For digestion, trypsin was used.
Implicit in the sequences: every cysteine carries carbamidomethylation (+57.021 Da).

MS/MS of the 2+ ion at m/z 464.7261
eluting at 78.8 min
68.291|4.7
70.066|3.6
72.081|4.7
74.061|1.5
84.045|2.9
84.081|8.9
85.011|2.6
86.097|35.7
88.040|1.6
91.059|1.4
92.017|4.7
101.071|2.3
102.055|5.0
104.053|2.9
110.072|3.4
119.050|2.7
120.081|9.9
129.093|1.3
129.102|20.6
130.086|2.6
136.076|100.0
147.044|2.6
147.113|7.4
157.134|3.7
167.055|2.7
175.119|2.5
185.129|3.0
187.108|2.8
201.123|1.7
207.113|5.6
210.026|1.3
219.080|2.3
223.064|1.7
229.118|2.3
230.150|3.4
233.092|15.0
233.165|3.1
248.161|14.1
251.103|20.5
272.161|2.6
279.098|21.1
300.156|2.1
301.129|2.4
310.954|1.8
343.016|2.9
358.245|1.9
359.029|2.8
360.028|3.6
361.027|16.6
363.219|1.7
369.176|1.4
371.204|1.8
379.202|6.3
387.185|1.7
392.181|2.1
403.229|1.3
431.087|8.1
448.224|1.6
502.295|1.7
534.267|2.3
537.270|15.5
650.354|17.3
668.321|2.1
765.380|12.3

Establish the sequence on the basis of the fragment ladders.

Precursor record: m/z 464.7261 | charge 2+ | neutral mass 927.438 Da.

In the y series, reading runs from the C-terminus and begins at water plus a proton (19.018):
y1 147.113: +128.095 = K
y2 248.161: +101.048 = T
y3 379.202: +131.041 = M
y5 537.270: +158.068 = tentatively A + S, or G + T, order unknown
y6 650.354: +113.084 = L/I
y7 765.380: +115.026 = D
Gap between the last y ion and the whole peptide (MH+): 163.06 = Y

From the N-terminus, the b series, with one proton (1.007) as its origin:
b2 279.098: +278.091 = tentatively D + Y, or F + M, or M + M(+15.99), order unknown
b3 392.181: +113.083 = L/I

Result: YDL[158.068]MTK, incomplete where a mass is shown. Each L may be isoleucine.

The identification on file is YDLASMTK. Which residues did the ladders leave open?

AS weighs 158.069, for the gap of 158.068.
Whole peptide: calculated 927.437 Da, measured 927.438.

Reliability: confident
Marked peaks: 136.076 [Imm-Y]; 86.097 [Imm-L/I]; 279.098 [b2]; 129.102 [y1-H2O]; 251.103 [a2]; 650.354 [y6]; 537.270 [y5]; 248.161 [y2]; 765.380 [y7]; 84.081 [Imm-K-NH3]; 147.113 [y1]; 379.202 [y3]; 157.134 [int LA-CO]; 230.150 [y2-H2O]; 185.129 [int LA]; 104.053 [Imm-M]; 130.086 [y1-NH3]; 272.161 [int LAS]; 229.118 [int DL]; 219.080 [int SM]; 392.181 [b3]; 300.156 [int DLA]; 201.123 [int DL-CO]; 387.185 [int DLAS]; 88.040 [Imm-D]; 448.224 [y4-H2O]; 74.061 [Imm-T]